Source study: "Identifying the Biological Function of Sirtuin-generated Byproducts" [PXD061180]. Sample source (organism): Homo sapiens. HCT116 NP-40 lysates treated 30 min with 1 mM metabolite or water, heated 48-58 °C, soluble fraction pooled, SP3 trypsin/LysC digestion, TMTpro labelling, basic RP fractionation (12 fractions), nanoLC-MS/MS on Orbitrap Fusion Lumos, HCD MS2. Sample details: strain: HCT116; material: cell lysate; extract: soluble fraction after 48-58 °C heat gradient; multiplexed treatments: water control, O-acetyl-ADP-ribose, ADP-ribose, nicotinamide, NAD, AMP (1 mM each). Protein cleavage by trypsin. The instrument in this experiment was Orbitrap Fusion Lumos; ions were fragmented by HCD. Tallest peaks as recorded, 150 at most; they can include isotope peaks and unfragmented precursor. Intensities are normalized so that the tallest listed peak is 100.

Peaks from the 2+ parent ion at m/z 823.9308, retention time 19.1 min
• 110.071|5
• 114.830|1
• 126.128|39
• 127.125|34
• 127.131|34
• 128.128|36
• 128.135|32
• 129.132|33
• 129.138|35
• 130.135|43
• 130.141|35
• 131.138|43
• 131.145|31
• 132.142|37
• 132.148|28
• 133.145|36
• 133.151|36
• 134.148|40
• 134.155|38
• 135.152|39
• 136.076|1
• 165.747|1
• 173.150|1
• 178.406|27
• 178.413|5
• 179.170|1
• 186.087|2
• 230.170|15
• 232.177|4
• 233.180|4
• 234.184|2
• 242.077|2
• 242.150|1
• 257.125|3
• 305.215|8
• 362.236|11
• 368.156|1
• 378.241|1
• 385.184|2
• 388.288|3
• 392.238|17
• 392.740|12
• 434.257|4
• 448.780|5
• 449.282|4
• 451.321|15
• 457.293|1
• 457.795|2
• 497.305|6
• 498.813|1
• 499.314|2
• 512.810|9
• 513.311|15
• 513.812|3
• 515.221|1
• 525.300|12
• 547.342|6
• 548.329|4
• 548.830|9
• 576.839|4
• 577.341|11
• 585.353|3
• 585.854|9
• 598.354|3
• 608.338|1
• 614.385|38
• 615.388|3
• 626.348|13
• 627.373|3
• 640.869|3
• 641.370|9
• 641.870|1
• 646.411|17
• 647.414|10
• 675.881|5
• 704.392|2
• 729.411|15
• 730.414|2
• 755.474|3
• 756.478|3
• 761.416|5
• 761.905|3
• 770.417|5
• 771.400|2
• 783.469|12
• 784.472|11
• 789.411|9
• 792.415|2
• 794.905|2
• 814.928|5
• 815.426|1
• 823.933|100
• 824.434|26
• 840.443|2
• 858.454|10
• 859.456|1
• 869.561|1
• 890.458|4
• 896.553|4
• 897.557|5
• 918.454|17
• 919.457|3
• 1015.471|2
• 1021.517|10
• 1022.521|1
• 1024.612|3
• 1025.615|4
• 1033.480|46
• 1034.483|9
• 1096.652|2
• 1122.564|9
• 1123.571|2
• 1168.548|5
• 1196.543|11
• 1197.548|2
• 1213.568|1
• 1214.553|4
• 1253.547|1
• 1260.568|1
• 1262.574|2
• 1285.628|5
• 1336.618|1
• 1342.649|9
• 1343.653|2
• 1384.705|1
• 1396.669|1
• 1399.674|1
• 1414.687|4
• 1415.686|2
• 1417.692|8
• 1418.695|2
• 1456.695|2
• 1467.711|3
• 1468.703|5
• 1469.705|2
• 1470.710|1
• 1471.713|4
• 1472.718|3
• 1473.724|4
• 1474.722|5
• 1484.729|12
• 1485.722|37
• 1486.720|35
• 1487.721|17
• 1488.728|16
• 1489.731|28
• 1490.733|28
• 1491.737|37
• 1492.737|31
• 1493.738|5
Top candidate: [TMTpro]-GYTYEDYK[TMTpro], probability 99%
Modifications: a TMTpro tag on the N-terminus and a TMTpro tag on K8
Elemental formula: C64[13C]14H113N11[15N]4O23
Precursor mass error: -0.9 ppm
Bonds covered: 7 of 7
Precursor neutral mass: 1645.847 Da
Cleavage: one end was not made by the enzyme
Stretches of unproven order: none
Peak assignments: tag reporter at 126.128, tag reporter at 127.125, tag reporter at 127.131, tag reporter at 128.128, tag reporter at 128.135, tag reporter at 129.132, tag reporter at 129.138, tag reporter at 130.135, tag reporter at 130.141, tag reporter at 131.138, tag reporter at 131.145, tag reporter at 132.142, tag reporter at 132.148, tag reporter at 133.145, tag reporter at 133.151, tag reporter at 134.148, tag reporter at 134.155, tag reporter at 135.152, immonium Y at 136.076, intact tag at 305.215, b1+ at 362.236, y1+ at 451.321, a2+ at 497.305, b2+ at 525.300, a3+ at 598.354, b3-H2O+ at 608.338, y2+ at 614.385, y2+ M+1 at 615.388, b3+ at 626.348, y3+ at 729.411, y3+ M+1 at 730.414, a4+ at 761.416, b4-H2O+ at 771.400, b4+ at 789.411, precursor-H2O++ at 814.928, precursor-H2O++ M+1 at 815.426, precursor++ at 823.933, precursor++ M+1 at 824.434, y4-H2O+ at 840.443, y4+ at 858.454, y4+ M+1 at 859.456, a5+ at 890.458, b5+ at 918.454, b5+ M+1 at 919.457, b6-H2O+ at 1015.471, y5+ at 1021.517, y5+ M+1 at 1022.521, b6+ at 1033.480, b6+ M+1 at 1034.483, y6+ at 1122.564, y6+ M+1 at 1123.571, a7+ at 1168.548, b7+ at 1196.543, b7+ M+1 at 1197.548, y7+ at 1285.628